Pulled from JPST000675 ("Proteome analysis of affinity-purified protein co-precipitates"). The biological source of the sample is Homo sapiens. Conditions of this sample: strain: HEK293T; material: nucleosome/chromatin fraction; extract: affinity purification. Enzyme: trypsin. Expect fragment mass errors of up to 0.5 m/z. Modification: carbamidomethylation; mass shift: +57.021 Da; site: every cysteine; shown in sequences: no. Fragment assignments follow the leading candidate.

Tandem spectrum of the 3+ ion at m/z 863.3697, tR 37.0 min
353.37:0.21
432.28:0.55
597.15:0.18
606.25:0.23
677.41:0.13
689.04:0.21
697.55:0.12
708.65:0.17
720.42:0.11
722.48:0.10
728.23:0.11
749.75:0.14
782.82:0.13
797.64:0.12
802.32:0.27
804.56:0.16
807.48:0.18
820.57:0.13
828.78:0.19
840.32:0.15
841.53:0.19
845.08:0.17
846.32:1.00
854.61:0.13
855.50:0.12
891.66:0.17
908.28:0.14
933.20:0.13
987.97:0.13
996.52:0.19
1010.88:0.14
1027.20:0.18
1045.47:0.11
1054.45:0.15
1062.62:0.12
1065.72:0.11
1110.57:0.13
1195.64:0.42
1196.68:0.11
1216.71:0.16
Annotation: 432.28 = y3 +PCR | 606.25 = y5 +SS | 720.42 = y6 +N | 807.48 = y7 +S | 908.28 = y8 +T | 697.55 = y12++ | 996.52 = y17++ | 353.37 = b3 +(-17.03)-QLQ | 597.15 = b5 +ED | 854.61 = b7 +QE | 1195.64 = b10 +NNL | 891.66 = b15++ | 1196.68 = b10 isotope
Candidates:
* (-17.03)-QLQEDQENNLQDNQTSNSSPCR (prob. 90%)
PTMs: cyclisation to pyroglutamate on the N-terminus
Theoretical neutral mass: 2587.0841 Da
Explained intensity: 36%
Bond coverage: 9 of 21
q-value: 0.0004
From protein: PHD finger protein 3 (PHF3, Q92576)
Order taken from the database: Q1-Q3, E4-D5, Q6-E7, N8-L10, Q11-Q14, P20-R22